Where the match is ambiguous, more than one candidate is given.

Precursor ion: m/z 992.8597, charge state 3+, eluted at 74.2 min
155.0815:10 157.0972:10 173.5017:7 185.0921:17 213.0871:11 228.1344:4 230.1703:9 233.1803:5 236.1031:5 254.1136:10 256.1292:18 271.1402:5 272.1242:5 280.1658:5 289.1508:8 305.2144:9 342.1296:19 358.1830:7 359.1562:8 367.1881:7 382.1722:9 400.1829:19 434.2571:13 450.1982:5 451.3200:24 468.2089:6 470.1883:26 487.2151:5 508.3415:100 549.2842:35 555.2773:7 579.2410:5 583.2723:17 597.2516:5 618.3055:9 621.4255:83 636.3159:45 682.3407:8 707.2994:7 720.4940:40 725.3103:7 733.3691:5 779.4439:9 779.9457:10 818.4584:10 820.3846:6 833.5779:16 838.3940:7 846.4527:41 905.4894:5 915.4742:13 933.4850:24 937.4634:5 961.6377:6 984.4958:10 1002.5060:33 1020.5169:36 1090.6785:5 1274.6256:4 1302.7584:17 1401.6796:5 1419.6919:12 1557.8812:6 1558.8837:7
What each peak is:
451.3200: y1
508.3415: y2
621.4255: y3
720.4940: y4
833.5779: y5
961.6377: y6
1090.6785: y7
1302.7584: y9
1557.8812: y12
779.4439: y12(2+)
434.2571: b1
549.2842: b2
636.3159: b3
733.3691: b4
846.4527: b5
933.4850: b6
1020.5169: b7
1419.6919: b11
618.3055: b3-H2O
915.4742: b6-H2O
1002.5060: b7-H2O
1401.6796: b11-H2O
818.4584: a5
905.4894: a6
155.0815: internal PG
157.0972: internal SP-CO
185.0921: internal SP
213.0871: internal PD
254.1136: internal SSP-H2O
256.1292: internal PGT
272.1242: internal SSP
342.1296: internal PDE
359.1562: internal SSPS
400.1829: internal PSSQ
468.2089: internal PGTPD
470.1883: internal PDEQ
583.2723: internal PDEQL
597.2516: internal PGTPDE
682.3407: internal PDEQLV
305.2144: whole tag
779.9457: y12(2+) 13C
1558.8837: y12 13C
Sequence: [+304.2071]-EDSPLSSPSSQPGTPDEQLVLGK[+304.2071] (99%)
Modified residues: a TMTpro tag on the N-terminus and a TMTpro tag on K23
Molecular formula: C116[13C]14H212N28[15N]4O46
Theoretical neutral mass: 2975.5585 Da
Intensity explained: 85%
Backbone bonds with an ion: 16 of 22
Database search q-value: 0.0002
Measured neutral mass: 2975.557 Da
Residues whose order the peaks leave open: P8-Q11, P12-T14, P15-D16

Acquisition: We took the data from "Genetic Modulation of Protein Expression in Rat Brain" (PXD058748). The sample under study is from Rattus norvegicus. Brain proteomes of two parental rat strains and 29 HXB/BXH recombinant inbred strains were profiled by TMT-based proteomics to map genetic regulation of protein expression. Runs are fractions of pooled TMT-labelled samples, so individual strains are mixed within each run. Experimental condition: material: whole brain. Proteolysis: trypsin. Instrument: Orbitrap Fusion; fragmentation: HCD.